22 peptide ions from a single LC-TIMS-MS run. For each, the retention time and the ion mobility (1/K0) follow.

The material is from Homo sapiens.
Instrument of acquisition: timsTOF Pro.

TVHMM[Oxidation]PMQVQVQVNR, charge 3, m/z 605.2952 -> 1/K0 0.828, RT 45.0 min
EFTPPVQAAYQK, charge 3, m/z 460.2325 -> 1/K0 0.813, RT 37.6 min
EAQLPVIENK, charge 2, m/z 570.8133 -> 1/K0 0.892, RT 43.2 min
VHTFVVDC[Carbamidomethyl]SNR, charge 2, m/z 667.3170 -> 1/K0 0.945, RT 29.5 min
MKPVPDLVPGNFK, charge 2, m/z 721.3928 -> 1/K0 0.999, RT 56.2 min
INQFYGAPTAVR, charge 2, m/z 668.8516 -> 1/K0 0.955, RT 45.4 min
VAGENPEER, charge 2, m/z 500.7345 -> 1/K0 0.812, RT 13.5 min
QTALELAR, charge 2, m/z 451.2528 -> 1/K0 0.827, RT 33.5 min
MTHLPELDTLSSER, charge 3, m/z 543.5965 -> 1/K0 0.805, RT 54.2 min
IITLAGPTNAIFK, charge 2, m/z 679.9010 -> 1/K0 0.979, RT 72.8 min
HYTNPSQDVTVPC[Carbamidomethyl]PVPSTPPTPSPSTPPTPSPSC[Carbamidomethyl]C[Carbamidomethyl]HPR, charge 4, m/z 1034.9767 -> 1/K0 0.950, RT 55.2 min
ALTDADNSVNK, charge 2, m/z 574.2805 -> 1/K0 0.907, RT 23.0 min
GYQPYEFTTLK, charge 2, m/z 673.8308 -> 1/K0 0.959, RT 56.1 min
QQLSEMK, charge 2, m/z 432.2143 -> 1/K0 0.798, RT 17.2 min
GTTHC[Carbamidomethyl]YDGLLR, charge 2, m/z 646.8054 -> 1/K0 0.959, RT 33.0 min
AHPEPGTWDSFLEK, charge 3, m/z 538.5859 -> 1/K0 0.771, RT 55.8 min
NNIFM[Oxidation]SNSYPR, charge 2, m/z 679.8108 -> 1/K0 0.956, RT 41.9 min
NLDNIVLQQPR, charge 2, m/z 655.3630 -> 1/K0 0.950, RT 52.7 min
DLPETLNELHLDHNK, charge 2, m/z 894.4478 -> 1/K0 1.164, RT 56.4 min
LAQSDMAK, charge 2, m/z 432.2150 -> 1/K0 0.775, RT 15.5 min
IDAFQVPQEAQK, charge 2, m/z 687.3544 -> 1/K0 0.964, RT 47.8 min
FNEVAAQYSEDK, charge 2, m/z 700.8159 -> 1/K0 0.975, RT 34.5 min